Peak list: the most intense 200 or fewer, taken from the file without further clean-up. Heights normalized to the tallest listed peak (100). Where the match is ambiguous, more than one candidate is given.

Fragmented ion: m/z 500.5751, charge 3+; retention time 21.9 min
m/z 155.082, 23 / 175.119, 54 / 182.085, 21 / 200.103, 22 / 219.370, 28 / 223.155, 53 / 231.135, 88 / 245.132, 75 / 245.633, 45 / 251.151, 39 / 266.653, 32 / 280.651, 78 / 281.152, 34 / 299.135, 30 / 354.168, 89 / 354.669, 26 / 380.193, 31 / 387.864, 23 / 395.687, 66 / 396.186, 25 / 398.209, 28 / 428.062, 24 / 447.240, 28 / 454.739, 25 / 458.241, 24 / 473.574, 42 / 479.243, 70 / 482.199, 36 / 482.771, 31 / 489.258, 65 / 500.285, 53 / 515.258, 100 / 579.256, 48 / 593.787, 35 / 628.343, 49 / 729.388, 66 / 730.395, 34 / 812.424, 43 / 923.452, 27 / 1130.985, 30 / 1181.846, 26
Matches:
#1 HITHAM[Oxidation]TLM[Oxidation]QER - 0.99
Elemental formula: C61H102N20O20S2; Monoisotopic mass: 1498.7021 Da; Intensity explained: 57%; Backbone bonds with an ion: 6 of 11
Interpreted peaks: 175.119 y_1; 579.256 y_4; 251.151 b_2; 489.258 b_4; 245.132 b_4++; 280.651 b_5++; 354.168 b_6++; 515.258 y_4-CH4SO; 628.343 y_5-CH4SO; 729.388 y_6-CH4SO; 395.687 b_7-H2O++; 223.155 a_2; 479.243 p-CH4SO+++; 245.633 b_4++ 13C; 281.152 b_5++ 13C; 354.669 b_6++ 13C; 396.186 b_7-H2O++ 13C; 730.395 y_6-CH4SO 13C

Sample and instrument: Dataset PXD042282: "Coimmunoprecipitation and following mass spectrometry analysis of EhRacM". The sample was sourced from Entamoeba histolytica HM-1:IMSS. The sample: strain: HM-1:IMSS; material: trophozoites; genotype: HA-EhRacM overexpression; treatment: DSP crosslinking; medium: BIS medium; extract: anti-HA co-immunoprecipitation eluate. Proteins were subjected to digestion with trypsin. The instrument was Orbitrap Fusion Lumos.